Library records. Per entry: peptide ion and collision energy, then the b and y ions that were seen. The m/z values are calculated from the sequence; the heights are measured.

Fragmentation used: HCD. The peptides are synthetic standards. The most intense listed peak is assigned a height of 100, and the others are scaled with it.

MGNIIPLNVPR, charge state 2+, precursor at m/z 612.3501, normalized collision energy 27
189.069 1 b2
272.172 3 y2
303.112 19 b3
348.214 2 y6^2
404.756 1 y7^2
416.196 23 b4
529.280 9 b5
598.367 1 y5
695.420 100 y6
808.504 27 y7
921.588 4 y8
1092.652 1 y10

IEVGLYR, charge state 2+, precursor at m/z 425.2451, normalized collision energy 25
175.119 2 y1
243.134 51 b2
304.182 3 y5^2
338.182 4 y2
342.202 2 b3
451.266 3 y3
508.288 35 y4
607.356 100 y5
736.399 34 y6

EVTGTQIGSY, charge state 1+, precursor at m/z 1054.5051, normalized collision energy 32
182.081 25 y1
229.118 54 b2
326.135 25 y3
330.166 48 b3
387.187 46 b4
439.219 46 y4
488.235 69 b5
567.277 33 y5
616.294 100 b6
668.325 8 y6
725.346 4 y7
729.378 44 b7
786.399 12 b8
826.394 10 y8
873.431 4 b9

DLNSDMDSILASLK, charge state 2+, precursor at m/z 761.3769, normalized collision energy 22
147.113 11 y1
229.118 44 b2
260.197 17 y2
343.161 33 b3
347.229 39 y3
418.266 39 y4
430.193 28 b4
531.350 28 y5
545.220 28 b5
647.321 100 y12^2
676.261 17 b6
731.466 22 y7
846.493 44 y8
977.534 61 y9
1092.561 56 y10
1104.488 6 b10
1175.525 11 b11
1179.593 72 y11
1293.635 44 y12

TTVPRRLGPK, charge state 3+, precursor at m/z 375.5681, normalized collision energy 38
147.113 12 y1
203.103 16 b2
244.166 19 y2
301.187 15 y3
356.217 6 b6^2
412.267 47 y7^2
414.271 8 y4
441.269 13 b8^2
461.801 55 y8^2
489.796 4 b9^2
512.325 100 y9^2
570.372 11 y5
823.526 11 y7
824.510 4 b7

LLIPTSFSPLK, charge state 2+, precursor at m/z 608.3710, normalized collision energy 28
227.175 58 b2
340.259 8 b3
357.250 5 y3
438.745 44 y8^2
444.282 2 y4
495.287 14 y9^2
591.350 1 y5
678.382 5 y6
779.430 6 y7
876.483 100 y8
989.567 12 y9

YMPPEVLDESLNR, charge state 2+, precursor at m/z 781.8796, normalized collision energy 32
175.119 2 y1
295.111 3 b2
489.278 3 y4
586.301 17 y10^2
618.321 7 y5
634.828 100 y11^2
733.348 7 y6
846.432 8 y7
945.500 7 y8
1074.543 5 y9
1171.595 14 y10
1268.648 9 y11

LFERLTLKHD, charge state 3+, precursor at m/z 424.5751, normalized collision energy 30
134.045 10 y1
261.160 4 b2
271.104 61 y2
399.199 5 y3
441.761 4 y7^2
506.283 42 y8^2
512.283 3 y4
579.817 100 y9^2
613.330 3 y5
760.435 5 b6

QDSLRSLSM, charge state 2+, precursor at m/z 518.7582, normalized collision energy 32
150.058 100 y1
237.090 84 y2
244.093 13 b2
331.125 4 b3
400.717 3 b7^2
444.233 34 b8^2
593.308 29 y5
600.310 3 b5
687.342 9 b6
706.392 15 y6
793.424 94 y7
800.426 13 b7
887.458 18 b8
908.451 49 y8

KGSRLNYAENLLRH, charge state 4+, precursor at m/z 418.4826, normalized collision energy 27
156.077 28 y1
213.135 6 y3^2
269.677 13 y4^2
312.178 32 y2
326.698 8 y5^2
328.696 4 b6^2
391.219 4 y6^2
410.227 75 b7^2
425.262 100 y3
426.738 4 y7^2
445.746 23 b8^2
495.936 4 y12^3
505.951 8 b13^3
510.267 36 b9^2
514.943 57 y13^3
538.346 21 y4
567.289 43 b10^2
623.831 4 b11^2
652.389 17 y5
680.373 2 b12^2
781.432 9 y6
852.469 2 y7

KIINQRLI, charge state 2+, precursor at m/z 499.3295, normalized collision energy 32
132.102 5 y1
242.186 5 b2
245.186 3 y2
377.240 11 b6^2
433.782 16 b7^2
597.372 3 b5
643.389 4 y5
753.473 4 b6
756.473 100 y6
866.557 2 b7
869.557 58 y7

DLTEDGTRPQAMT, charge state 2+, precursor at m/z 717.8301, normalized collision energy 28
120.066 20 y1
229.118 92 b2
251.106 41 y2
322.143 3 y3
330.166 58 b3
431.216 3 y8^2
444.707 2 b8^2
450.202 2 y4
459.209 9 b4
547.254 58 y5
557.262 18 b10^2
574.235 10 b5
592.781 56 b11^2
603.775 18 y11^2
631.257 3 b6
658.301 17 b12^2
660.317 14 y12^2
703.356 33 y6
732.305 3 b7
804.403 17 y7
861.425 76 y8
888.406 76 b8
976.452 100 y9
1105.494 64 y10
1113.517 21 b10
1184.554 52 b11
1206.542 44 y11
1315.595 5 b12

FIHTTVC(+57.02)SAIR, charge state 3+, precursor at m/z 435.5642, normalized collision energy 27
175.119 14 y1
180.124 1 y3^2
223.640 3 y4^2
261.160 1 b2
288.203 18 y2
300.661 5 b5^2
303.655 20 y5^2
350.195 2 b6^2
353.189 1 y6^2
359.240 30 y3
398.219 12 b3
446.272 100 y4
499.266 7 b4
522.766 2 y9^2
600.314 20 b5
606.303 89 y5
699.382 10 b6
705.371 3 y6
907.467 2 y8